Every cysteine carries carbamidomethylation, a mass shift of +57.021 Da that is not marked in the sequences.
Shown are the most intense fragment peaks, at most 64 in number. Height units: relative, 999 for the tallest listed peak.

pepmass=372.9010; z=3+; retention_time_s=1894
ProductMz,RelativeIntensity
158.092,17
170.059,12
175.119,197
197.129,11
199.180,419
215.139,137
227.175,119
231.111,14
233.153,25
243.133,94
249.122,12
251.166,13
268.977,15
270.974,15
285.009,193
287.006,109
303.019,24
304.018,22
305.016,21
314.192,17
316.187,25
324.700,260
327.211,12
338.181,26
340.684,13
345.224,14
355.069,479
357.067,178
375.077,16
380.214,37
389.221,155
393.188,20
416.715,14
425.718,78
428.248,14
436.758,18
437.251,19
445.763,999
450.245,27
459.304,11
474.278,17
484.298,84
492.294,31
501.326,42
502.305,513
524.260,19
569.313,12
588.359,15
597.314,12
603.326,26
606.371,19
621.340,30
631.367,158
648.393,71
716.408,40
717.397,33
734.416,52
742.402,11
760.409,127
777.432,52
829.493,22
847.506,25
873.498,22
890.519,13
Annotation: {"y1 +R": 175.12, "y4 +GLR": 501.33, "y4++": 251.17, "y5 +F": 648.39, "y5++": 324.70, "y6 +E": 777.43, "y6++": 389.22, "y7 +L": 890.52, "y7++": 445.76, "y8++ +L": 502.31, "b2 +IL": 227.18, "y1-NH3": 158.09, "y2-NH3": 314.19, "y4-NH3": 484.30, "y5-NH3": 631.37, "y5-NH3++": 316.19, "y6-NH3": 760.41, "y6-H2O++": 380.21, "y7-NH3": 873.50, "y7-H2O++": 436.76, "y7-NH3++": 437.25, "a2": 199.18, "LE-CO internal": 215.14, "LE internal": 243.13, "GLR internal": 327.21, "FGLR internal": 474.28}
Match: ILLEFGLRR (toss-up); or LLLEFGLRR (toss-up)
Measured neutral mass: 1115.681 Da

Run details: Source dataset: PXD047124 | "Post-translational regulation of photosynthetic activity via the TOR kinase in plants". This sample is of Nicotiana benthamiana origin. Conditions of this sample: material: leaf; treatment: vehicle (DMSO). Enzyme used for proteolysis: trypsin. Instrument and fragmentation method: Q Exactive, HCD.